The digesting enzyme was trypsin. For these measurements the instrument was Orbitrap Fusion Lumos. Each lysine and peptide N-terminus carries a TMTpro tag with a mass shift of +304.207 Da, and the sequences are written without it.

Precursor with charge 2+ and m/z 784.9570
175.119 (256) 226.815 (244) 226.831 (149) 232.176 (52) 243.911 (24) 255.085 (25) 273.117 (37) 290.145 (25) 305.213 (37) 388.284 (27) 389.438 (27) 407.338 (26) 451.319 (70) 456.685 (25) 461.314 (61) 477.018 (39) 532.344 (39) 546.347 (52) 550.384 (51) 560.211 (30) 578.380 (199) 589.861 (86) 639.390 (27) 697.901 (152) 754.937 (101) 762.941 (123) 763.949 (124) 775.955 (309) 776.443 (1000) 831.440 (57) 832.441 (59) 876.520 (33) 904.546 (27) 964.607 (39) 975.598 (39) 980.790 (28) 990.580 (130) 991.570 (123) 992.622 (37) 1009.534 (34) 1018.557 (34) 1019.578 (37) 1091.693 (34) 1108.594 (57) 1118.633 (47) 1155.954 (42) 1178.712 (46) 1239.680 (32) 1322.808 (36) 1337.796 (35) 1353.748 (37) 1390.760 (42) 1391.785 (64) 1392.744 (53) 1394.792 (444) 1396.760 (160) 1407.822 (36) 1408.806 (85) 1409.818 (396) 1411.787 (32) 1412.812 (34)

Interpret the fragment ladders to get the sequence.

Neutral precursor mass: 1567.899 Da, from m/z 784.9570 at charge 2+.

Here is the y series, read from the C-terminus and starting from water plus a proton (19.018):
y1 175.119: +156.101 = R
y2 290.145: +115.026 = D
y? 1009.534: +719.389 = a gap, left open
y? 1108.594: +99.060 = V
Delta (MH+ - last y): 460.31 = R with the terminal +304.21

b series, N-terminal end first, starting from the mass of a proton (1.007):
b1 461.314: +460.307 = R with the terminal +304.21
b? 992.622: +531.308 = a gap, left open
b? 1091.693: +99.071 = V
b? 1178.712: +87.019 = S
b? 1394.792: +216.080 = a gap that may be C + L/I, or D + T, or E + S (this step gives no order)
Between the last b ion and the whole peptide (MH+ - H2O): 156.10 = R

Given the precursor mass, the b ion at 992.622 and the y ion at 1009.534 break bonds that are 432.24 apart: a gap, left open
Given the precursor mass, the b ion at 1178.712 and the y ion at 290.145 break bonds that are 101.06 apart: T

Result: RV{432.24}VSTDR, incomplete where a mass is shown.

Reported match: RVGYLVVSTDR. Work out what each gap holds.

Gap 432.24 -> GYLV (432.237)
Total: 1567.901 Da calculated, 1567.899 Da from the precursor.

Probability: 99%
Peak annotations: 776.443 (precursor-NH3²⁺), 1394.792 (b10), 775.955 (precursor-H2O²⁺), 175.119 (y1), 697.901 (b10²⁺), 589.861 (b8²⁺), 461.314 (b1), 1108.594 (y10), 546.347 (b7²⁺), 1178.712 (b8), 975.598 (b6-NH3), 273.117 (y2-NH3), 992.622 (b6), 305.213 (cleaved tag), 1009.534 (y9), 1091.693 (b7), 876.520 (b5-NH3), 290.145 (y2)